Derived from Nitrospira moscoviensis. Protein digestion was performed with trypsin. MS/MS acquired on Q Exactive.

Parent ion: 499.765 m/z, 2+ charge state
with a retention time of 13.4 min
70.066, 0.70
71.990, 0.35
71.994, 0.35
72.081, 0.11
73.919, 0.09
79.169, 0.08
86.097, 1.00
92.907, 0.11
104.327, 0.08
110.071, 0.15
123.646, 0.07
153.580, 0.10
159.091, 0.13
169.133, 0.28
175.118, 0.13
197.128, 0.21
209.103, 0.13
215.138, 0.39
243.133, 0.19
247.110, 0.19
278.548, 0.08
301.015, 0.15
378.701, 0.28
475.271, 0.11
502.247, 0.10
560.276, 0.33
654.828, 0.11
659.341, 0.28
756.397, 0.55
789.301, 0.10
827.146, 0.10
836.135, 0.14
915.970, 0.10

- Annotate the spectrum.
  175.118: y1
560.276: y4
659.341: y5
756.397: y6
378.701: y6++
243.133: b2
215.138: a2
169.133: int PV-CO
197.128: int PV
70.066: imm P
72.081: imm V
86.097: imm L/I

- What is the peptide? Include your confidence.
  IEPVQQER [0.99]

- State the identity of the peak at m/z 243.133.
  It is b2 at m/z 243.133: the first 2 residues (IE), charge 1+.

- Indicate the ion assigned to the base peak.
  What appears at m/z 86.097 is imm L/I, namely the immonium ion of leucine or isoleucine.

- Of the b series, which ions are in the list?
  b2.

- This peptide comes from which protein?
  PilZ domain-containing protein (NITMOv2_3916, A0A0K2GI58), residues 104 to 111.